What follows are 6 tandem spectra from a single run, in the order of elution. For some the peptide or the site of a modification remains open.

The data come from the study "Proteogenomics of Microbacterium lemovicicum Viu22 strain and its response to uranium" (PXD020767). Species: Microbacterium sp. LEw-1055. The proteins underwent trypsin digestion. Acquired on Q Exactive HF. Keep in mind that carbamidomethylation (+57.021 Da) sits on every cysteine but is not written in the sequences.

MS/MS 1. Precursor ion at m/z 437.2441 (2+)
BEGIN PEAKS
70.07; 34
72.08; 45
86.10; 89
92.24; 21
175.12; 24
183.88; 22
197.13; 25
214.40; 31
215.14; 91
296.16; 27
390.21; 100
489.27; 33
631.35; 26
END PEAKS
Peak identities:
* 72.08 = Imm-V
* 86.10 = Imm-L/I
* 175.12 = y1+
* 215.14 = a2+
* 296.16 = b3-H2O+
* 390.21 = y4+
* 489.27 = y5+
* 631.35 = y7+
Peptide call: ELAAVGASR
Match confidence: 85%
Molecular formula: C36H64N12O13 | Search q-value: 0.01

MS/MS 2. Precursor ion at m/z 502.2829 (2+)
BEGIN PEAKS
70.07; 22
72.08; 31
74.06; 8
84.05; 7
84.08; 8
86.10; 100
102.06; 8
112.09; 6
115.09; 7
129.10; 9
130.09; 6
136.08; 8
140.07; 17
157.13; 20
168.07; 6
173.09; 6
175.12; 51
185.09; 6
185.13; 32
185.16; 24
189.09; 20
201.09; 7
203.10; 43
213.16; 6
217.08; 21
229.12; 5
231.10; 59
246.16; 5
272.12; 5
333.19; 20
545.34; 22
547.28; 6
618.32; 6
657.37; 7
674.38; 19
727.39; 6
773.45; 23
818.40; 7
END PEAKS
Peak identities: none
Peptide call: no reliable match

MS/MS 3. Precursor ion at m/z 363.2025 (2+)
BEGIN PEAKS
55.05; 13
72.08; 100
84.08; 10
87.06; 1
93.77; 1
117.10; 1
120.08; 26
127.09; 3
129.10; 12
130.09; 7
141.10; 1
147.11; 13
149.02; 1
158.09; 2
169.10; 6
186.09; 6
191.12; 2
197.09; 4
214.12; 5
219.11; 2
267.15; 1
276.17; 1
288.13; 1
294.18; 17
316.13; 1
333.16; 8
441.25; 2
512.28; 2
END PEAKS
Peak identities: none
Peptide call: no confident match

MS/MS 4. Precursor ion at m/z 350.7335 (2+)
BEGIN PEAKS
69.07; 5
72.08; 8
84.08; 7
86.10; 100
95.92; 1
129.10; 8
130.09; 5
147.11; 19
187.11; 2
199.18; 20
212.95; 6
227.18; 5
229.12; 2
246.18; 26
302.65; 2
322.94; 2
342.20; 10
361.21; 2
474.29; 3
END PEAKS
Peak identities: none
Peptide call: not identified

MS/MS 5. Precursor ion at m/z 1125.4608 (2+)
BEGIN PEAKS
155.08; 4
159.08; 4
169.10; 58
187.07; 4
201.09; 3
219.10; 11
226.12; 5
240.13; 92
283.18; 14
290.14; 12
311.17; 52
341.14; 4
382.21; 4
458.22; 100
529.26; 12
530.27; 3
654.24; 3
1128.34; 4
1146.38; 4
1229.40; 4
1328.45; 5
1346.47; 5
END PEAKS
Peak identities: none
Peptide call: no reliable match

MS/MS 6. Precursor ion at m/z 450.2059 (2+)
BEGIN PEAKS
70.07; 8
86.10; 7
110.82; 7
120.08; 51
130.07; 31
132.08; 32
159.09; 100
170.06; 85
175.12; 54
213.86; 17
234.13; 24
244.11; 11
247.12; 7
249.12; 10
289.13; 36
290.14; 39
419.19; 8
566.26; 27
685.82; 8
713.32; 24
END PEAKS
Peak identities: none
Peptide call: no peptide assigned